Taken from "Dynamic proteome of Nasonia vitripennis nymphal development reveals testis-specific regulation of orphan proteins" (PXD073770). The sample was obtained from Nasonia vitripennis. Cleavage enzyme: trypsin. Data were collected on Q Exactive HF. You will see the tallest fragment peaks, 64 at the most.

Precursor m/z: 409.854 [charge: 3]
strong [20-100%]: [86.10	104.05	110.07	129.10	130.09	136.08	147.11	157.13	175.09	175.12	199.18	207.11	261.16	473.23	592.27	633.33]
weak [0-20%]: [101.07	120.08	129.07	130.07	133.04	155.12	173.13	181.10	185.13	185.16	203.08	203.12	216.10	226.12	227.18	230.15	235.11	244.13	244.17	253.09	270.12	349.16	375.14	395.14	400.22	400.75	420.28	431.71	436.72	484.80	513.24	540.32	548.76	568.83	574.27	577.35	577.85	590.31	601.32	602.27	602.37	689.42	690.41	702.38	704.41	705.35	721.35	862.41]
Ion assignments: 104.05: Imm-M, 129.10: y1-H2O, 130.09: y1-NH3, 133.04: Imm-C(cam), 136.08: Imm-Y, 147.11: y1, 175.09: a2, 203.08: b2, 244.13: y2-NH3, 261.16: y2, 395.14: int(AYC(cam)), 431.71: y7++, 473.23: y4, 513.24: y8++, 548.76: y9++, 601.32: y5, 702.38: y6, 862.41: y7
Best match: MAYC(cam)TKPDNK
Confidence: 0.99
Modifications: carbamidomethylation on C4
Matched intensity: 42%
Bonds covered: 8 of 9
Protein's organism: Nasonia vitripennis
Precursor neutral mass: 1226.540 Da
Order not fixed by the main ion series: P7-D8